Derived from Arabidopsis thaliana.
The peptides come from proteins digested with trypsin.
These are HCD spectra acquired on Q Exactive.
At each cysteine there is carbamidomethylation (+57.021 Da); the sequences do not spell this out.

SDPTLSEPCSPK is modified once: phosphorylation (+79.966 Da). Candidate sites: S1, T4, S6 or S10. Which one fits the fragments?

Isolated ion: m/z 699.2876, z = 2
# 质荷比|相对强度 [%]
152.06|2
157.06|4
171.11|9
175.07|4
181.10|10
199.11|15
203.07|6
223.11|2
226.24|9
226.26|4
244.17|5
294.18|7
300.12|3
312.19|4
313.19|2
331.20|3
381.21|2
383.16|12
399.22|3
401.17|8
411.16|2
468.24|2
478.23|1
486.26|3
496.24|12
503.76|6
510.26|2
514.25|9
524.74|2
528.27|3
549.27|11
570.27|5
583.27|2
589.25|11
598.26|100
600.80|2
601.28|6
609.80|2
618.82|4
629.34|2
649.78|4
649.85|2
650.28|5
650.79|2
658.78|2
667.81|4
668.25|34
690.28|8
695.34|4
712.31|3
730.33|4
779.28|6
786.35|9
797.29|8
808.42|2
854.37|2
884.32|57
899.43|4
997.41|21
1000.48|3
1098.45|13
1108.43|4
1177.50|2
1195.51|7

The modification sits at S10, so the peptide is SDPTLSEPCS[+79.9663]PK. A modification at S10 accounts for b6 at 601.28, y5 at 668.25 and y6 at 797.29, whereas one at S6 does not. The evidence from y5 at 668.25, y7 at 884.32 and y8 at 997.41 fits S10 and not T4. Compatible with y10^2 at 598.26, y5 at 668.25 and y7 at 884.32: S10. Not compatible: S1.

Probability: 99%
Peak identities: [(171.11, "int PT-CO"), (175.07, "a2"), (181.10, "int PT-H2O"), (199.11, "int PT"), (203.07, "b2"), (244.17, "y2"), (294.18, "int PTL-H2O"), (300.12, "b3"), (312.19, "int PTL"), (313.19, "y3-H3PO4"), (383.16, "b4-H2O"), (399.22, "int PTLS"), (401.17, "b4"), (411.16, "y3"), (486.26, "a5"), (496.24, "b5-H2O"), (514.25, "b5"), (528.27, "int PTLSE"), (549.27, "y10-H3PO4^2"), (570.27, "y5-H3PO4"), (583.27, "b6-H2O"), (589.25, "y10-H2O^2"), (598.26, "y10^2"), (601.28, "b6"), (668.25, "y5"), (690.28, "precursor-H2O^2"), (712.31, "b7-H2O"), (730.33, "b7"), (779.28, "y6-H2O"), (786.35, "y7-H3PO4"), (797.29, "y6"), (884.32, "y7"), (899.43, "y8-H3PO4"), (997.41, "y8"), (1000.48, "y9-H3PO4"), (1098.45, "y9"), (1177.50, "y10-H2O"), (1195.51, "y10")]